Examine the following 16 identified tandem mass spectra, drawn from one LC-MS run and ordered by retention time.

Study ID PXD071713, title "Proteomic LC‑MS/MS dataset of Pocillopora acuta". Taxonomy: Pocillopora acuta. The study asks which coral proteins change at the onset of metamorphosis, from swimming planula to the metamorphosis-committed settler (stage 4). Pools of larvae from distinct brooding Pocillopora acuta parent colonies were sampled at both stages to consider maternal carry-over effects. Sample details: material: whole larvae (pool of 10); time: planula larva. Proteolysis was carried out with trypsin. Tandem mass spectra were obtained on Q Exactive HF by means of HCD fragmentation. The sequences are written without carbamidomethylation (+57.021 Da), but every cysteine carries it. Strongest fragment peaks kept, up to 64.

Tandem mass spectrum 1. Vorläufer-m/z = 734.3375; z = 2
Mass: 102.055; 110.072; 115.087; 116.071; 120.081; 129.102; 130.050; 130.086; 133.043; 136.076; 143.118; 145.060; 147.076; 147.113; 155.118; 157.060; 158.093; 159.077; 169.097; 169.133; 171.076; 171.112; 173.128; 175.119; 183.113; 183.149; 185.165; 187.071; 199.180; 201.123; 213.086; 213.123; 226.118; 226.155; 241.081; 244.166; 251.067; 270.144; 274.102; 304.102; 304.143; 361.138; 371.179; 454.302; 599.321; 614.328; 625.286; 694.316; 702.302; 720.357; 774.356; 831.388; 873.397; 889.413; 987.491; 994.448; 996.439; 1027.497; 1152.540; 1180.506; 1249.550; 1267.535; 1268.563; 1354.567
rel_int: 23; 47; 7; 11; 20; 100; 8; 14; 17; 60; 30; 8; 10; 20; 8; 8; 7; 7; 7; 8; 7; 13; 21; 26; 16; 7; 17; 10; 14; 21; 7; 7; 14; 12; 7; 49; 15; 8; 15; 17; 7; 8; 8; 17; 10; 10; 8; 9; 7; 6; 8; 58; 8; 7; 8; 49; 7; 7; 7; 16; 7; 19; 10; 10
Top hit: LSSGEYGCCPLPK
Match confidence: secure
Assigned peaks: 102.055 (Imm-E), 129.102 (y1-H2O+), 130.086 (y1-NH3+), 133.043 (Imm-C(cam)), 136.076 (Imm-Y), 147.113 (y1+), 173.128 (a2+), 183.113 (b2-H2O+), 201.123 (b2+), 226.155 (y2-H2O+), 244.166 (y2+), 270.144 (b3-H2O+), 274.102 (internal SGE), 361.138 (internal SSGE), 454.302 (y4+), 614.328 (y5+), 694.316 (b7+), 774.356 (y6+), 831.388 (y7+), 994.448 (y8+), 1180.506 (y10+), 1249.550 (y11-H2O+), 1267.535 (y11+), 1354.567 (y12+)

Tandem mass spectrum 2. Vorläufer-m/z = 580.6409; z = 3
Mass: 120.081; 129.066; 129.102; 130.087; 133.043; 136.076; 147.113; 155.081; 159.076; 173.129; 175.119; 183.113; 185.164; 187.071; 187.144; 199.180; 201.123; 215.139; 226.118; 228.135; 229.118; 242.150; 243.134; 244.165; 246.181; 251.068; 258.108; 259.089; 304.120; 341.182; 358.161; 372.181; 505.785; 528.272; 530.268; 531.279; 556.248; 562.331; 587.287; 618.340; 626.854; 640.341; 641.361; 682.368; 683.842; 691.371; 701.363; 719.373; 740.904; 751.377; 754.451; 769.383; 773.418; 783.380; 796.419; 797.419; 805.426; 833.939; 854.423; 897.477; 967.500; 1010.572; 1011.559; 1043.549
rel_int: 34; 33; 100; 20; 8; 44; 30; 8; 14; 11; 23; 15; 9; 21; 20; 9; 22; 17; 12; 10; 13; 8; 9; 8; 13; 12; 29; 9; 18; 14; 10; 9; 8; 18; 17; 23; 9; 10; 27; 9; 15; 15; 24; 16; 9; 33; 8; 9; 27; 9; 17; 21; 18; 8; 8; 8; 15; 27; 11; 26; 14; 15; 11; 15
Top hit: HLSAM(ox)IGGAIGENVQVK
Match confidence: probable
Assigned peaks: 129.102 (y1-H2O+), 130.087 (y1-NH3+), 147.113 (y1+), 246.181 (y2+), 556.248 (b5+), 683.842 (b14++), 773.418 (y7+), 783.380 (b8+), 854.423 (b9+), 967.500 (b10+)

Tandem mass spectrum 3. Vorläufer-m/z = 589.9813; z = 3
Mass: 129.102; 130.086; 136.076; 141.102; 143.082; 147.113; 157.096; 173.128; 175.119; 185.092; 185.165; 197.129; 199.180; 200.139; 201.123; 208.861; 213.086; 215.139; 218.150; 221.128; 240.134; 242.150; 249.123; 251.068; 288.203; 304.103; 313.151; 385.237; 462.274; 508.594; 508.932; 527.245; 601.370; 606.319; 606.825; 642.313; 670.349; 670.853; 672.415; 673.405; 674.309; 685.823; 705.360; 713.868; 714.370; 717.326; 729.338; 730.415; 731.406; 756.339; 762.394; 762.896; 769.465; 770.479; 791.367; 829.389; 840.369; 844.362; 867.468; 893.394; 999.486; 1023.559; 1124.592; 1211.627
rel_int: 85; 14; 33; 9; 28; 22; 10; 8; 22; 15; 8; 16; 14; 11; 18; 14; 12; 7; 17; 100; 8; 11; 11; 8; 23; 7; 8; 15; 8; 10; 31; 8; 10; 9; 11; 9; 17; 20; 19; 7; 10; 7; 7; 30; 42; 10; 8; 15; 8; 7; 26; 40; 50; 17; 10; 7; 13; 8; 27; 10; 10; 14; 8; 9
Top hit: AAQELEKNDPPIMLAK
Match confidence: probable
Assigned peaks: 129.102 (y1-H2O+), 130.086 (y1-NH3+), 143.082 (b2+), 147.113 (y1+), 200.139 (y2-H2O+), 201.123 (y2-NH3+), 218.150 (y2+), 385.237 (y7++), 462.274 (y4+), 642.313 (b6+), 672.415 (y6+), 769.465 (y7+), 867.468 (y8-NH3+), 999.486 (b9+)
Likely co-fragmented peptide: AAVPSGASTGVHEALELR (3+), giving 175.119 (y1+), 242.150 (b3+), 288.203 (y2+), 601.370 (y5+), 730.415 (y6+), 1023.559 (y9+)

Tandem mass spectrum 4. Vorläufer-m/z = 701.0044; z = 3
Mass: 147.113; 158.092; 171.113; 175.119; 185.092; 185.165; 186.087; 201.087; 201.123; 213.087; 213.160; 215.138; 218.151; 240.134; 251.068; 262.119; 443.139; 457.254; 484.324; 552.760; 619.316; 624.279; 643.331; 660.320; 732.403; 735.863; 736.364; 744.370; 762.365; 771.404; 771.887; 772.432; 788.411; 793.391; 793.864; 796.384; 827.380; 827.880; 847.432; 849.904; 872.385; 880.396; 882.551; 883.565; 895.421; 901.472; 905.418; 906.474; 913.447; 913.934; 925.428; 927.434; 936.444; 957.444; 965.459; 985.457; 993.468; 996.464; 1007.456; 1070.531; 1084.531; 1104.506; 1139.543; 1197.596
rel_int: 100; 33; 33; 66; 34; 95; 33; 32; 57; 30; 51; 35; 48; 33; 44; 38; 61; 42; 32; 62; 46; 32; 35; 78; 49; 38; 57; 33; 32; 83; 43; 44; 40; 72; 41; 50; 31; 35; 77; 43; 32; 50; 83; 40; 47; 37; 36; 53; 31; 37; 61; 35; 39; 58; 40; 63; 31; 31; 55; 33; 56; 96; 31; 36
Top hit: ETDDVAGQHELISESLTEK
Match confidence: probable
Assigned peaks: 147.113 (y1+), 213.087 (b2-H2O+), 443.139 (b4-H2O+), 643.331 (y11++), 735.863 (y13++), 736.364 (y13++ iso1), 771.404 (y14++), 793.391 (y7+), 906.474 (y8+), 927.434 (y17-NH3++)

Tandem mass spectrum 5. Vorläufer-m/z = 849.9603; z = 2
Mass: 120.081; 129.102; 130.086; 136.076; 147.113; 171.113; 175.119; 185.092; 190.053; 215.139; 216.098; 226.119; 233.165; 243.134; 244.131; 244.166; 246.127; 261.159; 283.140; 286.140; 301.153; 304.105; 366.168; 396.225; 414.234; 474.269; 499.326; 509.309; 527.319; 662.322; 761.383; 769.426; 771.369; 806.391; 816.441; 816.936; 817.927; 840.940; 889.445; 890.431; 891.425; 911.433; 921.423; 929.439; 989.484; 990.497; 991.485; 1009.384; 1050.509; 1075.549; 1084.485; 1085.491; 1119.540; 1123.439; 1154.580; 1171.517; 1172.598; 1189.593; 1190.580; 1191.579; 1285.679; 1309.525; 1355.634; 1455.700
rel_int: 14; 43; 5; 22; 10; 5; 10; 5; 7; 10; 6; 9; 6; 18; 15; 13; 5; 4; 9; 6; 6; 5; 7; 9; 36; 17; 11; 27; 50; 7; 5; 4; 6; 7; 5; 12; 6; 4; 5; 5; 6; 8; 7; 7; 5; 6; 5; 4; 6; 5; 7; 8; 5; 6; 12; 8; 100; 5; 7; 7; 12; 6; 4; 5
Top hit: IGDKLPSVQVMEGTPK
Match confidence: secure
Assigned peaks: 129.102 (y1-H2O+), 130.086 (y1-NH3+), 147.113 (y1+), 171.113 (b2+), 185.092 (internal PS), 244.131 (internal DK), 244.166 (y2+), 286.140 (b3+), 301.153 (internal GDK), 396.225 (b4-H2O+), 414.234 (b4+), 499.326 (a5+), 509.309 (b5-H2O+), 527.319 (b5+), 662.322 (y6+), 761.383 (y7+), 889.445 (y8+), 1075.549 (y10+), 1154.580 (y11-H2O+), 1172.598 (y11+), 1285.679 (y12+)

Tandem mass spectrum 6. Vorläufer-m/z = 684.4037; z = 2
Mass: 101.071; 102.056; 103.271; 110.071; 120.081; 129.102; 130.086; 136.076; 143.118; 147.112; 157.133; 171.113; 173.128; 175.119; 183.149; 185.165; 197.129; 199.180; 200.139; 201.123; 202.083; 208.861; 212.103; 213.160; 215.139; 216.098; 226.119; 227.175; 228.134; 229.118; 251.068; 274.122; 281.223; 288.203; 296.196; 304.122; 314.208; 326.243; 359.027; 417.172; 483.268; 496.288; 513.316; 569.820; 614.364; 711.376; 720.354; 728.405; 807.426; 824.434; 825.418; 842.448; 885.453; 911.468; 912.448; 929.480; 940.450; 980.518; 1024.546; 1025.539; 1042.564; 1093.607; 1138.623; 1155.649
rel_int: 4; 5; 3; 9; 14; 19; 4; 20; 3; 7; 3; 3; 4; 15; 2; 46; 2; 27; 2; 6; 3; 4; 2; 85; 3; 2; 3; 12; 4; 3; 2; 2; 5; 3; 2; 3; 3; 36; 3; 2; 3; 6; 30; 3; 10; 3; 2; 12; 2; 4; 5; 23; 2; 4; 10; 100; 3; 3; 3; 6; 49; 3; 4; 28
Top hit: LVIISNNTPQLR
Match confidence: secure
Assigned peaks: 101.071 (Imm-Q), 173.128 (internal IS-CO), 175.119 (y1+), 185.165 (a2+), 199.180 (internal II-CO), 201.123 (internal IS), 202.083 (internal SN), 213.160 (b2+), 216.098 (internal NT), 226.119 (internal PQ), 227.175 (internal II), 288.203 (y2+), 296.196 (internal IIS-H2O), 314.208 (internal IIS), 326.243 (b3+), 417.172 (internal SNNT), 496.288 (y4-NH3+), 513.316 (y4+), 569.820 (y10-NH3++), 614.364 (y5+), 711.376 (y6-NH3+), 728.405 (y6+), 824.434 (y7-H2O+), 825.418 (y7-NH3+), 842.448 (y7+), 911.468 (y8-H2O+), 912.448 (y8-NH3+), 929.480 (y8+), 1024.546 (y9-H2O+), 1025.539 (y9-NH3+), 1042.564 (y9+), 1138.623 (y10-NH3+), 1155.649 (y10+)

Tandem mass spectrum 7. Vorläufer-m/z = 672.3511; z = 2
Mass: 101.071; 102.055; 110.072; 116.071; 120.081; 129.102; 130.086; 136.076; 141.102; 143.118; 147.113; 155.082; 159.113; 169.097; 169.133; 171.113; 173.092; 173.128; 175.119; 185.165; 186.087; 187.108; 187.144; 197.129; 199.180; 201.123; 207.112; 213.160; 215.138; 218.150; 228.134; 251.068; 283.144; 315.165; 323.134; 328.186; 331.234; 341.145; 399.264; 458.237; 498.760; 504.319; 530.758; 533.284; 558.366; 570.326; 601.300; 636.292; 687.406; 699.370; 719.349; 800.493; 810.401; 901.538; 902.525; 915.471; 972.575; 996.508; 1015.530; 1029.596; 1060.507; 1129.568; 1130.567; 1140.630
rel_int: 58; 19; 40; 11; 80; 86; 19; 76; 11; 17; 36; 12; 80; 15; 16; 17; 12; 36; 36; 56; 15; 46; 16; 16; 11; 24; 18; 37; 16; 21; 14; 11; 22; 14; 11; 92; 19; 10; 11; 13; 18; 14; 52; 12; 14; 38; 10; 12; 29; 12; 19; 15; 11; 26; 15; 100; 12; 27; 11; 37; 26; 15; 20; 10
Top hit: GLIPAM(ox)QDEVVR
Match confidence: probable
Assigned peaks: 101.071 (Imm-Q), 102.055 (Imm-E), 143.118 (a2+), 171.113 (b2+), 175.119 (y1+), 498.760 (y9-CH4SO++), 530.758 (y9++), 996.508 (y9-CH4SO+), 1060.507 (y9+)
Likely co-fragmented peptide: SVQGATLENILAK (2+), giving 147.113 (y1+), 187.108 (b2+), 218.150 (y2+), 315.165 (b3+), 331.234 (y3+), 687.406 (y6+), 800.493 (y7+), 901.538 (y8+), 972.575 (y9+), 1029.596 (y10+)

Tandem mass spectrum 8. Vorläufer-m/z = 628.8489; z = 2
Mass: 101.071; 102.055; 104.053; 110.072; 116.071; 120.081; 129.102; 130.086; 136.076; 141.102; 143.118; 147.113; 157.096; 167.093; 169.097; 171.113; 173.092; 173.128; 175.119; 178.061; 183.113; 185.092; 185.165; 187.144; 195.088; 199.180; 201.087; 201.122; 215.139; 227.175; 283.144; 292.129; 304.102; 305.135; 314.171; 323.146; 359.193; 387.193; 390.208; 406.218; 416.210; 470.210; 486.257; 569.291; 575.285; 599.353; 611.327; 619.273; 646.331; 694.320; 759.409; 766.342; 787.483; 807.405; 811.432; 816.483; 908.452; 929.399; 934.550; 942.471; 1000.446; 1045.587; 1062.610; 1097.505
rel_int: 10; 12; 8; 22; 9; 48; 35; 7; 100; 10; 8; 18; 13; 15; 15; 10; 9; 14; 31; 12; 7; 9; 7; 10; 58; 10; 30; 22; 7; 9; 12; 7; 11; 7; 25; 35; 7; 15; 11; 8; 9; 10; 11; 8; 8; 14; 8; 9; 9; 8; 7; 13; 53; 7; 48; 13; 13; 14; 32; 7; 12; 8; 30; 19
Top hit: GHQFPAAFLIR
Match confidence: probable
Assigned peaks: 101.071 (Imm-Q), 110.072 (Imm-H), 120.081 (Imm-F), 167.093 (a2+), 175.119 (y1+), 195.088 (b2+), 305.135 (b3-H2O+), 323.146 (b3+), 470.210 (b4+), 787.483 (y7+), 934.550 (y8+), 1045.587 (y9-NH3+), 1062.610 (y9+)

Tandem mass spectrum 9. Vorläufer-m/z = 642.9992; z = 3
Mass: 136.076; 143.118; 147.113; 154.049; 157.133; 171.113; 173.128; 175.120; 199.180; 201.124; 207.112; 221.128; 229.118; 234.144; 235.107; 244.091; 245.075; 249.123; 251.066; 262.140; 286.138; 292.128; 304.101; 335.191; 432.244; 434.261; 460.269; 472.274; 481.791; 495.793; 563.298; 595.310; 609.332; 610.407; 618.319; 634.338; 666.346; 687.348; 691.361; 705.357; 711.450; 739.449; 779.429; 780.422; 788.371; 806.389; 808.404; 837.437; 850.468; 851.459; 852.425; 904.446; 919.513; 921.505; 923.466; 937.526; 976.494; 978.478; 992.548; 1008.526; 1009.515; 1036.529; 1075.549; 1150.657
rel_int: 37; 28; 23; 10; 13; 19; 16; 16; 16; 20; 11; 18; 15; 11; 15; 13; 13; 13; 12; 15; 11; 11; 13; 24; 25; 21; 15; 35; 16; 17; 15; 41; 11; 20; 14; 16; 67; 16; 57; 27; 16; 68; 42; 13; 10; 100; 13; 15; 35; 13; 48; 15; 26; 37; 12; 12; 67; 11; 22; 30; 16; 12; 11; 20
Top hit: NKFDISFVGIDGAEVTSK
Match confidence: secure
Assigned peaks: 147.113 (y1+), 234.144 (y2+), 244.091 (internal DGA), 286.138 (internal GID), 335.191 (y3+), 434.261 (y4+), 563.298 (y5+), 618.319 (b5+), 634.338 (y6+), 687.348 (b6-H2O+), 691.361 (y7+), 705.357 (b6+), 788.371 (y8-H2O+), 806.389 (y8+), 852.425 (b7+), 976.494 (y10+), 1008.526 (b9+), 1075.549 (y11+)

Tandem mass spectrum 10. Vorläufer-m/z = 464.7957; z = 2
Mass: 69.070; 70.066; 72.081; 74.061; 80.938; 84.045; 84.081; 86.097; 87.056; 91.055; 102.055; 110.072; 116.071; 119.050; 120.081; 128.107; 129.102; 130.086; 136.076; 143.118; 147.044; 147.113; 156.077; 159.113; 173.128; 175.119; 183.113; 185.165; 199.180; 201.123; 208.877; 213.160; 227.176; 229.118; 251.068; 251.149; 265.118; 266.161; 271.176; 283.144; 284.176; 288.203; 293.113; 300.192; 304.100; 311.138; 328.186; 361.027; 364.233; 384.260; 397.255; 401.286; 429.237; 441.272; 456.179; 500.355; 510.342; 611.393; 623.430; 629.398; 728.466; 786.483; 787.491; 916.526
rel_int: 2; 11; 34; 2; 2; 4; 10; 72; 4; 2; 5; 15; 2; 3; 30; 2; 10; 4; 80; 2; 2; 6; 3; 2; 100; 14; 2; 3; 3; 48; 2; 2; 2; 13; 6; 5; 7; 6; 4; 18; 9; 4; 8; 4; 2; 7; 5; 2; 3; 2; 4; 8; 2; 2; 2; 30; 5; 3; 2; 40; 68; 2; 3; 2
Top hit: SIVEVILR
Match confidence: secure
Assigned peaks: 72.081 (Imm-V), 84.045 (Imm-E-H2O), 86.097 (Imm-L/I), 102.055 (Imm-E), 173.128 (a2+), 175.119 (y1+), 183.113 (b2-H2O+), 185.165 (internal IV-CO), 199.180 (internal IL-CO), 201.123 (b2+), 213.160 (internal IV), 227.176 (internal IL), 229.118 (internal VE), 271.176 (y2-NH3+), 288.203 (y2+), 300.192 (b3+), 328.186 (internal VEV), 384.260 (y3-NH3+), 401.286 (y3+), 429.237 (b4+), 441.272 (internal IVEV), 500.355 (y4+), 611.393 (y5-H2O+), 629.398 (y5+), 728.466 (y6+)

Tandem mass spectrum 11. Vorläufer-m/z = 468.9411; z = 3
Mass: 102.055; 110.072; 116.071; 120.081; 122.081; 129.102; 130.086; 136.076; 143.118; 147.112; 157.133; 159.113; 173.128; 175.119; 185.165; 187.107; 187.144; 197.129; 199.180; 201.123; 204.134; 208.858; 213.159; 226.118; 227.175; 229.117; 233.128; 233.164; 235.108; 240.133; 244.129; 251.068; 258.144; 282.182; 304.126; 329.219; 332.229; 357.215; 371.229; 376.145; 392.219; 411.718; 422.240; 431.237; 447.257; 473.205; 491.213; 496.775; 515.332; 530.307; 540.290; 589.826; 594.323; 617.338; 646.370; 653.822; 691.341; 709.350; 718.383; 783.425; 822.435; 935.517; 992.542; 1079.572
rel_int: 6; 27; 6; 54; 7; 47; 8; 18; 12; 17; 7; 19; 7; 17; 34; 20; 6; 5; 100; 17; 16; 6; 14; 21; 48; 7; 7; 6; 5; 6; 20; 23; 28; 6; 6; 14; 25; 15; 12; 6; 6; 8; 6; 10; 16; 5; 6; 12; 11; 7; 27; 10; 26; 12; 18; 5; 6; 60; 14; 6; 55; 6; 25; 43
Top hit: ILVSGLLDFDKGK
Match confidence: secure
Assigned peaks: 120.081 (Imm-F), 129.102 (y1-H2O+), 130.086 (y1-NH3+), 147.112 (y1+), 185.165 (internal LV-CO), 187.107 (y2-NH3+), 199.180 (a2+), 201.123 (internal LD-CO), 204.134 (y2+), 213.159 (internal LV), 227.175 (b2+), 229.117 (internal LD), 240.133 (internal SGL-H2O), 244.129 (internal DK), 258.144 (internal SGL), 332.229 (y3+), 357.215 (internal LVSG), 371.229 (internal SGLL), 411.718 (y7++), 447.257 (y4+), 491.213 (internal LDFD), 496.775 (y9++), 540.290 (y10++), 589.826 (y11++), 594.323 (y5+), 646.370 (y12++), 691.341 (y6-H2O+), 709.350 (y6+), 822.435 (y7+), 935.517 (y8+), 992.542 (y9+), 1079.572 (y10+)

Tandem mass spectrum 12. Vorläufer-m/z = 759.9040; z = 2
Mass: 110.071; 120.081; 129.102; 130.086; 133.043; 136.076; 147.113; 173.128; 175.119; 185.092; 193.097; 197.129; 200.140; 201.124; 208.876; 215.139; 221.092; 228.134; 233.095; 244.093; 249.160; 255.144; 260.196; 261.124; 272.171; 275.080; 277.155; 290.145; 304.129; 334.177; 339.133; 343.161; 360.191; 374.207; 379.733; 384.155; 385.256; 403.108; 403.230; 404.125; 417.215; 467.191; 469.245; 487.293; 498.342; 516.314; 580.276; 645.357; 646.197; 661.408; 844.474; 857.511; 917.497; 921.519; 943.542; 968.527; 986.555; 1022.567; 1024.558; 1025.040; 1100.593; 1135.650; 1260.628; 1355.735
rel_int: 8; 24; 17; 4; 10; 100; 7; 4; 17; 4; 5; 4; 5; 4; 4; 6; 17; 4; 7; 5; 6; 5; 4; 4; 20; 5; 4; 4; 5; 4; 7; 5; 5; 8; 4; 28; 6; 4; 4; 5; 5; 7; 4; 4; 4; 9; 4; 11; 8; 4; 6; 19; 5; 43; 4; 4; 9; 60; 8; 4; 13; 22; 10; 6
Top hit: YGYLTYPYLIPR
Match confidence: secure
Assigned peaks: 136.076 (Imm-Y), 175.119 (y1+), 193.097 (a2+), 197.129 (internal LT-H2O), 215.139 (internal LT), 221.092 (b2+), 249.160 (internal YL-CO), 255.144 (y2-NH3+), 261.124 (internal YP), 272.171 (y2+), 277.155 (internal YL), 334.177 (internal GYL), 374.207 (internal PYL), 379.733 (y6++), 384.155 (b3+), 385.256 (y3+), 487.293 (internal PYLI), 498.342 (y4+), 580.276 (b5-H2O+), 661.408 (y5+), 921.519 (y7+), 1022.567 (y8+), 1135.650 (y9+), 1355.735 (y11+)
Likely co-fragmented peptide: EMCNEVLELIDR (2+), giving 290.145 (y2+), 403.230 (y3+), 516.314 (y4+), 645.357 (y5+), 857.511 (y7+), 986.555 (y8+), 1100.593 (y9+), 1260.628 (y10+)

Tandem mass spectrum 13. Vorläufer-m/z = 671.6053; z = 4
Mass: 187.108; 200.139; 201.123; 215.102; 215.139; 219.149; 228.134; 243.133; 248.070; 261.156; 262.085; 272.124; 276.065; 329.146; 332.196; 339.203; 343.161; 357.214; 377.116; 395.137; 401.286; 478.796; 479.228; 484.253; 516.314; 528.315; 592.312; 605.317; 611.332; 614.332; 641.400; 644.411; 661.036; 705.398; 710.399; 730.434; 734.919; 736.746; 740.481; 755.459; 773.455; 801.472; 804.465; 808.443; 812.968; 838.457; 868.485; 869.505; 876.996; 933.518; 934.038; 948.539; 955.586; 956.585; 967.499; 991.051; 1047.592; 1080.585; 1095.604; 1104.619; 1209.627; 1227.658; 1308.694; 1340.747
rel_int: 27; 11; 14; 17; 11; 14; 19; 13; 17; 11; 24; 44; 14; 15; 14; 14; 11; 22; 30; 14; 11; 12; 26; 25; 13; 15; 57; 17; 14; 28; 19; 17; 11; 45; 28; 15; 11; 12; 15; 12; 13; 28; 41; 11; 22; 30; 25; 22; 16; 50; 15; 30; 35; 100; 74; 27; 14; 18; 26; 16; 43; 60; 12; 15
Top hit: TCDVNLDIQGVKLPEDLEKDLLR
Match confidence: secure
Assigned peaks: 262.085 (b2+), 329.146 (internal DVN), 343.161 (internal NLD), 357.214 (internal KDL), 377.116 (b3+), 401.286 (y3+), 516.314 (y4+), 614.332 (y10++), 644.411 (y5+), 661.036 (y17+++), 734.919 (y12++), 736.746 (y19+++), 773.455 (y6+), 812.968 (y14++), 868.485 (y15-NH3++), 869.505 (y7-NH3+), 876.996 (y15++), 991.051 (y17++), 1047.592 (y18++), 1095.604 (y19-H2O++), 1104.619 (y19++), 1227.658 (y10+), 1340.747 (y11+)
Likely co-fragmented peptide: FVIHNVQELEVLLM(ox)ANK (3+), giving 261.156 (y2+), 332.196 (y3+), 479.228 (y4+), 592.312 (y5+), 611.332 (b5+), 705.398 (y6+), 710.399 (b6+), 804.465 (y7+), 838.457 (b7+), 967.499 (b8+), 1080.585 (b9+), 1209.627 (b10+), 1308.694 (b11+)

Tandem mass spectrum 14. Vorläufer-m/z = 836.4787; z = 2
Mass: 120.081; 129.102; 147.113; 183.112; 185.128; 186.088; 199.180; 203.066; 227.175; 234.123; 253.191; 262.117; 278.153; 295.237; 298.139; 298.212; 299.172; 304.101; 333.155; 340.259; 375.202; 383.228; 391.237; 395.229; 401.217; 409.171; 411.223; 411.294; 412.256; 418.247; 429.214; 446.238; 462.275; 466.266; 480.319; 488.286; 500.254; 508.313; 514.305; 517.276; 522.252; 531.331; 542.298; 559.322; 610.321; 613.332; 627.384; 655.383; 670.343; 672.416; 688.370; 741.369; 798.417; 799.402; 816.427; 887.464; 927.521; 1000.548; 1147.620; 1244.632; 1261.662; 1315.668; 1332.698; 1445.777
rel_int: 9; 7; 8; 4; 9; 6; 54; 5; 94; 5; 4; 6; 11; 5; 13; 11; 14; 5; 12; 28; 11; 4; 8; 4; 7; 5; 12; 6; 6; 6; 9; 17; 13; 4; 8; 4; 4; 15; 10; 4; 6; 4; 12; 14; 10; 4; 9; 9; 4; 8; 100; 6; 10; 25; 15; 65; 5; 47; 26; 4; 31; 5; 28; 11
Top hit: ILLANFLAQPEALMK
Match confidence: secure
Assigned peaks: 120.081 (Imm-F), 129.102 (y1-H2O+), 147.113 (y1+), 185.128 (internal LA), 186.088 (internal AN), 199.180 (a2+), 227.175 (b2+), 234.123 (internal NF-CO), 262.117 (internal NF), 278.153 (y2+), 298.139 (internal PEA), 298.212 (internal LLA), 299.172 (internal LAN), 333.155 (internal ANF), 340.259 (b3+), 375.202 (internal NFL), 391.237 (y3+), 411.223 (internal PEAL), 411.294 (b4+), 412.256 (internal LLAN), 446.238 (internal LANF), 462.275 (y4+), 508.313 (b5-NH3+), 655.383 (b6-NH3+), 688.370 (y6+), 798.417 (y7-H2O+), 799.402 (y7-NH3+), 816.427 (y7+), 887.464 (y8+), 1000.548 (y9+), 1147.620 (y10+), 1244.632 (y11-NH3+), 1261.662 (y11+), 1315.668 (y12-NH3+), 1332.698 (y12+), 1445.777 (y13+)

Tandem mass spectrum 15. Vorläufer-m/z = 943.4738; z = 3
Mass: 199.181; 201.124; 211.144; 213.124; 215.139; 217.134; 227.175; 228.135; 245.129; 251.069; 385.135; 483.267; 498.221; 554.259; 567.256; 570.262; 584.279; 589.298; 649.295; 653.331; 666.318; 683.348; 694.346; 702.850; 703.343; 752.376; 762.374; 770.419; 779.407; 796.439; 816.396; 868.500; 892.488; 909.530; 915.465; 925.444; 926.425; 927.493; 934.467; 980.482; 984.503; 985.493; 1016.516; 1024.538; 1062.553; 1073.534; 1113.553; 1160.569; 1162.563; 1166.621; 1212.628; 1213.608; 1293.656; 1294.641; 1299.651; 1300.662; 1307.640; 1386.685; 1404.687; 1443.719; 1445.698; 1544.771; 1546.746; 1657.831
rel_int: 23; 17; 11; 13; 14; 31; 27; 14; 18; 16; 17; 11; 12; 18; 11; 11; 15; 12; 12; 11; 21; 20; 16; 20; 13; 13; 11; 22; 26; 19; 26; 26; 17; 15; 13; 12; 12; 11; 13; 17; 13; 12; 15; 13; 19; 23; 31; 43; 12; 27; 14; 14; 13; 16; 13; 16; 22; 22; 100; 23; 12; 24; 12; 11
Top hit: INNNQVLIDGETLPFSGTVYVEFMK
Match confidence: secure
Assigned peaks: 199.181 (internal LI-CO), 201.124 (internal TV), 211.144 (internal LP), 215.139 (internal TL), 217.134 (internal PF-CO), 227.175 (internal LI), 228.135 (b2+), 245.129 (internal PF), 554.259 (y4+), 567.256 (b5-NH3+), 584.279 (b5+), 589.298 (internal PFSGTV), 653.331 (y5+), 666.318 (b6-NH3+), 683.348 (b6+), 702.850 (y12++), 779.407 (b7-NH3+), 796.439 (b7+), 816.396 (y6+), 892.488 (b8-NH3+), 909.530 (b8+), 915.465 (y7+), 1016.516 (y8+), 1024.538 (b9+), 1073.534 (y9+), 1160.569 (y10+), 1293.656 (b12-H2O+), 1294.641 (b12-NH3+), 1307.640 (y11+), 1386.685 (y12-H2O+), 1404.687 (y12+)

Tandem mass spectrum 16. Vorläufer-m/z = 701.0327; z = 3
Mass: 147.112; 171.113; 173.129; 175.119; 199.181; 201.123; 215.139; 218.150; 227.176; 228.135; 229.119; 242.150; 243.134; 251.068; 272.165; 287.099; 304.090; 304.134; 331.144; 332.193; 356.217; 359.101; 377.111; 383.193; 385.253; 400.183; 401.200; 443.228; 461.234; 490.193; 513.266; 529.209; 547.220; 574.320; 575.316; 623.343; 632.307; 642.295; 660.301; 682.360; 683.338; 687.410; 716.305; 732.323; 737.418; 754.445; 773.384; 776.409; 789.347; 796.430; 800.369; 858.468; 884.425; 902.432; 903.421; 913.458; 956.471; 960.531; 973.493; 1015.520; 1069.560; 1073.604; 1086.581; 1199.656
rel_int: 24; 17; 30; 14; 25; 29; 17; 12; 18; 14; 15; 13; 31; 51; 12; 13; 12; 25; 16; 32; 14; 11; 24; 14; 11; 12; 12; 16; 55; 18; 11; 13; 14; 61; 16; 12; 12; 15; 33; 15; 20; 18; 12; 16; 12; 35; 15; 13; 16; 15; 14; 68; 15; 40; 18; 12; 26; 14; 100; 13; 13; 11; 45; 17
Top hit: GICSEILELLDGNLIENAK
Match confidence: secure
Assigned peaks: 147.112 (y1+), 171.113 (b2+), 199.181 (internal IL-CO), 201.123 (y2-NH3+), 215.139 (internal EI-CO), 218.150 (y2+), 227.176 (internal IL), 228.135 (internal NL), 229.119 (internal LD), 243.134 (internal EI), 287.099 (internal DGN), 331.144 (b3+), 332.193 (y3+), 356.217 (internal EIL), 359.101 (internal CSE-H2O), 377.111 (internal CSE), 400.183 (internal LDGN), 443.228 (y4-H2O+), 461.234 (y4+), 490.193 (internal ICSE), 529.209 (b5-H2O+), 547.220 (b5+), 574.320 (y5+), 632.307 (a6+), 642.295 (b6-H2O+), 660.301 (b6+), 687.410 (y6+), 773.384 (b7+), 858.468 (y8+), 884.425 (b8-H2O+), 902.432 (b8+), 956.471 (y9-NH3+), 973.493 (y9+), 1015.520 (b9+), 1069.560 (y10-NH3+), 1086.581 (y10+), 1199.656 (y11+)